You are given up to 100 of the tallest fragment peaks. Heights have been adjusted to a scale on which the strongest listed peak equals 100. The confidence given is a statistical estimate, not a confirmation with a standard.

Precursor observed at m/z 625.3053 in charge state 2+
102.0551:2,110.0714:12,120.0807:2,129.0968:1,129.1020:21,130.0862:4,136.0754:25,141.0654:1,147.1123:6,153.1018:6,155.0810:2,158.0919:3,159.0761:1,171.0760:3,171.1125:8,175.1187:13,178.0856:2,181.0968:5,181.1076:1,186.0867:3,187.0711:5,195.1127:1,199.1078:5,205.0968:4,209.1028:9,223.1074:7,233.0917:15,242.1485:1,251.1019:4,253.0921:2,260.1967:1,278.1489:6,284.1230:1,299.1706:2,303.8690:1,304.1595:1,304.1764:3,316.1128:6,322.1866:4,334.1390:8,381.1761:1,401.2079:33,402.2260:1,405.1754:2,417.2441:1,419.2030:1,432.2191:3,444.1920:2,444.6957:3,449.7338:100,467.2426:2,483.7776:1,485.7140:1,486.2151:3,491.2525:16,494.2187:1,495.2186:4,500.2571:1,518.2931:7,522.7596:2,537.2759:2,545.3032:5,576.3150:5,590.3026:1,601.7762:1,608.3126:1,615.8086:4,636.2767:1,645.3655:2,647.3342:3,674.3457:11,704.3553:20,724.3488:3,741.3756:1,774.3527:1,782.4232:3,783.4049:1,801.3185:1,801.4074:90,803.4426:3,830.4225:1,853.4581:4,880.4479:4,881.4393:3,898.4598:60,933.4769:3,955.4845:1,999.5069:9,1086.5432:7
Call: YSTPPGETLER (confidence 99%)
PTMs: none
Chemical formula: C54H84N14O20
Error: -2.1 ppm
Share of listed intensity explained: 72%
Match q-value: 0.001
From protein: Isoform 6 of Titin (TTN, Q8WZ42-6)
Order not shown by the fragments: none
Identified fragments:
ion	m/z
imm E	102.0551
imm Y	136.0754
int(PG)	155.0810
y1-NH3	158.0919
int(GE-CO)	159.0761
int(TP-CO)	171.1125
y1	175.1187
int(TP-H2O)	181.0968
int(GE)	187.0711
int(PP)	195.1127
int(TP)	199.1078
a2	223.1074
b2-H2O	233.0917
b2	251.1019
int(PGE)	284.1230
y2	304.1595
b3-H2O	334.1390
int(PPGE)	381.1761
y7²⁺	401.2079
y3	417.2441
y8²⁺	449.7338
y9-H2O²⁺	491.2525
y9²⁺	500.2571
y4	518.2931
y5	647.3342
y6	704.3553
y7-H2O	783.4049
y7	801.4074
y8-H2O	880.4479
y8-NH3	881.4393
y8	898.4598
y9	999.5069
y10	1086.5432

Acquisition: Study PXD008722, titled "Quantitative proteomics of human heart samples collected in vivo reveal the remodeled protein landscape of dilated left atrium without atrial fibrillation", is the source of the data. The sample is from Homo sapiens. The protease used was trypsin. MS2 spectra: HCD, acquired on Q Exactive.